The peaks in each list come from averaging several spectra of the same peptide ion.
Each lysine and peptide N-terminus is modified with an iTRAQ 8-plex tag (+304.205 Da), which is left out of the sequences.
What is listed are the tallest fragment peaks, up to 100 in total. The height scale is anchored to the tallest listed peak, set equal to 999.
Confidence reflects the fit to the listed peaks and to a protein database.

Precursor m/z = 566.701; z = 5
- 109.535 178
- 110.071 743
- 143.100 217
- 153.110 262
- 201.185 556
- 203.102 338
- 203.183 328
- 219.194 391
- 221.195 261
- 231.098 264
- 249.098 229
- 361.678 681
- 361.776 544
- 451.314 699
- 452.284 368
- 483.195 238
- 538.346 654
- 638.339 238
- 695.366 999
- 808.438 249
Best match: FDAGLTESQMIQHMVDLASK
How sure: 0.90
PTMs: only the fixed ones; Theoretical neutral mass: 2828.4662 Da; Matched intensity: 57%; Backbone bonds with an ion: 6 of 19; Residues whose order the peaks leave open: D2-A3, T6-A18
Peak assignments: 451.314 [y1], 538.346 [y2], 452.284 [b1], 638.339 [b3], 695.366 [b4], 808.438 [b5], 203.102 [internal TE-CO], 231.098 [internal TE], 483.195 [internal HMVD], 110.071 [immonium H]

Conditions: The analysed material came from Arabidopsis thaliana. The fragments were produced by HCD.